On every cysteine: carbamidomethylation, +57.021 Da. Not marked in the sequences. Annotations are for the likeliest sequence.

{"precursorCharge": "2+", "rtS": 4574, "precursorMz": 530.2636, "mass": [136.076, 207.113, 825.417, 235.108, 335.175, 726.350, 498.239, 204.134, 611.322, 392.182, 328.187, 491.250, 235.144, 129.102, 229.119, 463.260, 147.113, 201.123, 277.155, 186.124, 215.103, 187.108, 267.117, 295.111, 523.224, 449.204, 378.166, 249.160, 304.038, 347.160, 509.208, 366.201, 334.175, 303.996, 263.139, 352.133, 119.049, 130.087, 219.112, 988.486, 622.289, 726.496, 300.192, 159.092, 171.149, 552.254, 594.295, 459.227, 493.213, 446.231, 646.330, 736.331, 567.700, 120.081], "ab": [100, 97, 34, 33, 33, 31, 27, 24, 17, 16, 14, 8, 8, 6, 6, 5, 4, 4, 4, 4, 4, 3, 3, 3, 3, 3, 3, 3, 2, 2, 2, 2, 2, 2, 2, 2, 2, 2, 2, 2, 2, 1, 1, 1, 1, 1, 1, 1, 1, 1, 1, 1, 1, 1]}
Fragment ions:
147.113  y1+ +K
204.134  y2+ +G
335.175  y3+ +M
498.239  y4+ +Y
611.322  y5+ +I
726.350  y6+ +D
825.417  y7+ +V
988.486  y8+ +Y
235.108  b2+ +AY
334.175  b3+ +V
449.204  b4+ +D
129.102  y1-H2O+
130.087  y1-NH3+
186.124  y2-H2O+
187.108  y2-NH3+
594.295  y5-NH3+
207.113  a2+
201.123  internal DI-CO
215.103  internal VD
229.119  internal DI
235.144  internal YV-CO
249.160  internal IY-CO
263.139  internal YV
267.117  internal YM-CO
277.155  internal IY
295.111  internal YM
328.187  internal VDI
352.133  internal YMG
378.166  internal YVD
392.182  internal DIY
491.250  internal YVDI
523.224  internal DIYM
136.076  Imm-Y
First choice: AYVDIYMGK [99%]
Modifications: none
Monoisotopic mass: 1058.5107 Da
Share of listed intensity explained: 93%
Bonds covered: 8 of 8
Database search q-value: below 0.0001
Order taken from the database: none

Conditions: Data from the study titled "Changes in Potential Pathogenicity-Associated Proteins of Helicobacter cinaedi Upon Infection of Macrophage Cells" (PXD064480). The sample analysed here came from Helicobacter cinaedi CCUG 18818 = ATCC BAA-847. Recorded for this sample: strain: ATCC BAA-847. The peptides come from proteins digested with trypsin. Instrument for these spectra: Q Exactive HF.